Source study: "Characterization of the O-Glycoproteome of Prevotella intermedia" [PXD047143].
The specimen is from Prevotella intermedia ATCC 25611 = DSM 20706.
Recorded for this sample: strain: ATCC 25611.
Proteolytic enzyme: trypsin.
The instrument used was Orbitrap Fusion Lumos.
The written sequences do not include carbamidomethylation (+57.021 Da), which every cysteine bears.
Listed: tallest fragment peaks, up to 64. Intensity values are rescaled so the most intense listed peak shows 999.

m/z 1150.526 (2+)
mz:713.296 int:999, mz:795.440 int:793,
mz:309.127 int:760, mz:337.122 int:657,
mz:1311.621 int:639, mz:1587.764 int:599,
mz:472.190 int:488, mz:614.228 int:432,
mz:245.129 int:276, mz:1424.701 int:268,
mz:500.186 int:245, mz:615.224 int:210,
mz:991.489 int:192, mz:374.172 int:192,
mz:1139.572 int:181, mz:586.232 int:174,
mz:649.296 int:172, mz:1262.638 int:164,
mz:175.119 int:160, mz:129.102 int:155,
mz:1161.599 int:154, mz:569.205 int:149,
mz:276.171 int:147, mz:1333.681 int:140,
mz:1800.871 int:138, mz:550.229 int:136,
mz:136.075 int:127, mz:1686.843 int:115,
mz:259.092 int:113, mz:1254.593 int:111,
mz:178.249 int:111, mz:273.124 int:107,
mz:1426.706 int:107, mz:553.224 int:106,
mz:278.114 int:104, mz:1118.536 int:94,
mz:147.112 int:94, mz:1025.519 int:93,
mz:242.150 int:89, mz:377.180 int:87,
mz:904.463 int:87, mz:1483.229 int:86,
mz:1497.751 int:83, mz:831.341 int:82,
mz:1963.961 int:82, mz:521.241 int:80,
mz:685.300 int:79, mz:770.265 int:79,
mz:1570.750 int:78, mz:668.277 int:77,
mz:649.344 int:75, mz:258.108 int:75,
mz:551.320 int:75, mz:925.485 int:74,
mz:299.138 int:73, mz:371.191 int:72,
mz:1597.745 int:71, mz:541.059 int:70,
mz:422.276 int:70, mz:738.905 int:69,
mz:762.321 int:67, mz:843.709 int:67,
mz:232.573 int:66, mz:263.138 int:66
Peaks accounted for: 129.102 -> y1-H2O+, 136.075 -> imm(Y), 147.112 -> y1+, 245.129 -> int. PF, 263.138 -> int. VY, 276.171 -> int. FK, 278.114 -> int. YN, 309.127 -> a2+, 337.122 -> b2+, 374.172 -> int. EPF, 377.180 -> int. YNV, 422.276 -> y3+, 472.190 -> a3+, 500.186 -> b3+, 521.241 -> int. PFEF, 551.320 -> y4+, 586.232 -> a4+, 614.228 -> b4+, 685.300 -> a5+, 713.296 -> b5+, 795.440 -> y6+, 1025.519 -> y8+, 1139.572 -> y9+, 1254.593 -> y10+, 1311.621 -> y11+, 1424.701 -> y12+, 1570.750 -> y13-NH3+, 1587.764 -> y13+, 1686.843 -> y14+, 1800.871 -> y15+, 1963.961 -> y16+
Interpretation: (+42.01)-MYYNVYIGDNTEPFEFKK 90%
Modified residues: acetylation on the N-terminus
Monoisotopic mass: 2299.0507 Da
Cleavages seen: 13 of 17
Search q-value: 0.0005
Observed mass: 2299.037 Da
Order taken from the database: M1-Y2, T11-E12, P13-F14, F16-K17